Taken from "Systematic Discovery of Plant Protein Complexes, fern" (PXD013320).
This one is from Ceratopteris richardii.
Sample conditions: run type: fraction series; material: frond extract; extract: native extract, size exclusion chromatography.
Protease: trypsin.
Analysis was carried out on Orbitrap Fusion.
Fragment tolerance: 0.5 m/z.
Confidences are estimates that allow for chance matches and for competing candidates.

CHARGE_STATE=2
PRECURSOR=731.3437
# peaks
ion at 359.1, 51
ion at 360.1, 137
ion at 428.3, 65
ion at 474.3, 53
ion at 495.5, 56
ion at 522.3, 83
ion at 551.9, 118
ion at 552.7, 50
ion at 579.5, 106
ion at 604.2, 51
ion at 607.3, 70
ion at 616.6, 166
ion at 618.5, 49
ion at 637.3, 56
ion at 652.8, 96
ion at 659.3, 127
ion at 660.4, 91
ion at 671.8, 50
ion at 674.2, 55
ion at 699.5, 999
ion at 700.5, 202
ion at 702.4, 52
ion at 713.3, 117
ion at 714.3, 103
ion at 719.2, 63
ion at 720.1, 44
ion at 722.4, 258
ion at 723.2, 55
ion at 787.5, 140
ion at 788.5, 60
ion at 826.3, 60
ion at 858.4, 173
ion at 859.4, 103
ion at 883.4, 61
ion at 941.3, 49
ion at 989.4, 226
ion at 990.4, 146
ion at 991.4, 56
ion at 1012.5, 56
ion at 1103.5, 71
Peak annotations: 359.1 (y3 +AIR), 522.3 (y4 +Y), 659.3 (y5 +H), 787.5 (y6 +Q), 858.4 (y7 +A), 989.4 (y8 +M), 495.5 (y8++), 551.9 (y9++ +I), 616.6 (y10++ +E), 360.1 (b3 +DDE), 604.2 (b5 +IM), 1103.5 (b9), 722.4 (prec-H2O++), 788.5 (y6 isotope), 859.4 (y7 isotope), 990.4 (y8 isotope)
Top hit: DDEIMAQHYAIR
Conf.: 99%
Competing matches: none
Intensity explained: 42%
Bonds covered: 8 of 11
Protein match: Ubiquitin thioesterase (KP509_39G058900, A0A8T2Q1W9)
Observed mass: 1460.673 Da
Residues whose order the peaks leave open: A10-R12